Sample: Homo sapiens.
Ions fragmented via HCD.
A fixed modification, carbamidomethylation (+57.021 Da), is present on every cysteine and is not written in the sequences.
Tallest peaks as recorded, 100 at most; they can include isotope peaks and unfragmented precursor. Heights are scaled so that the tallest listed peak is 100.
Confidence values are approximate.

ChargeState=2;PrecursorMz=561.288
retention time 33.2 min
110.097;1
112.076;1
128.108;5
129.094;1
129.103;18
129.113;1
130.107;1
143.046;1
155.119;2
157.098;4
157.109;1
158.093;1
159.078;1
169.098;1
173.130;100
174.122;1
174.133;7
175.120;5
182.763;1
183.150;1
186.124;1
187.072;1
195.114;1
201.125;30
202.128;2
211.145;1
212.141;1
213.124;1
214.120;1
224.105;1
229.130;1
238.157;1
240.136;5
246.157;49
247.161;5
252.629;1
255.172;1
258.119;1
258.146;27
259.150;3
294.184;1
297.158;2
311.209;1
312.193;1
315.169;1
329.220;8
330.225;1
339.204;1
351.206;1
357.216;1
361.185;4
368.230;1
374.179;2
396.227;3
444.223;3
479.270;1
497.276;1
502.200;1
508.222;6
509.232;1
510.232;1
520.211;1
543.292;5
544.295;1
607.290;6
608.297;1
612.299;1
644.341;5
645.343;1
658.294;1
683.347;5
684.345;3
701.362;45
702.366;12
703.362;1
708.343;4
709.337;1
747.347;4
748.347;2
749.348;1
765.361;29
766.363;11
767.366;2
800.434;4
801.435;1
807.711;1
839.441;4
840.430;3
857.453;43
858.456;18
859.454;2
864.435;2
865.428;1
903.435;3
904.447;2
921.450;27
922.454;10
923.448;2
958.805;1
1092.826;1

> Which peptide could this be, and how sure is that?
TVGVGTVM[+15.9949]DAR
ID confidence: confident

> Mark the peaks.
int VG-CO: 129.103
R immonium: 129.113
int VG-CO isotope: 130.107
int VG: 157.098
y1-H2O: 157.109
y1-NH3: 158.093
int GT: 159.078
a2: 173.130
a2 isotope: 174.133
y1: 175.120
int DA: 187.072
b2: 201.125
b2 isotope: 202.128
int GVG: 214.120
y2-NH3: 229.130
b3-H2O: 240.136
y2: 246.157
y2 isotope: 247.161
b3: 258.146
b3 isotope: 259.150
int GVGT: 315.169
a4: 329.220
a4 isotope: 330.225
b4-H2O: 339.204
b4: 357.216
y3: 361.185
y7-H2O++: 374.179
b5-H2O: 396.227
y4-CH4SO: 444.223
b6-H2O: 497.276
y4: 508.222
y5-CH4SO: 543.292
y5-CH4SO isotope: 544.295
y5: 607.290
y5 isotope: 608.297
y6-CH4SO: 644.341
y6-CH4SO isotope: 645.343
y7-CH4SO: 701.362
y7-CH4SO isotope: 702.366
y6: 708.343
y7-H2O: 747.347
y7-H2O isotope: 748.347
y7-H2O 2nd isotope: 749.348
y7: 765.361
y7 isotope: 766.363
y7 2nd isotope: 767.366
y8-CH4SO: 800.434
y8-CH4SO isotope: 801.435
y9-CH4SO: 857.453
y9-CH4SO isotope: 858.456
y9-CH4SO 2nd isotope: 859.454
y8: 864.435
y9-H2O: 903.435
y9: 921.450
y9 isotope: 922.454

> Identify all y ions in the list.
y1, y2, y3, y4, y5, y6, y7, y8 and y9.

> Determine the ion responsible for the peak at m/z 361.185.
m/z 361.185 = y3; the last 3 residues (DAR), charge 1+.

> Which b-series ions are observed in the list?
b2, b3 and b4.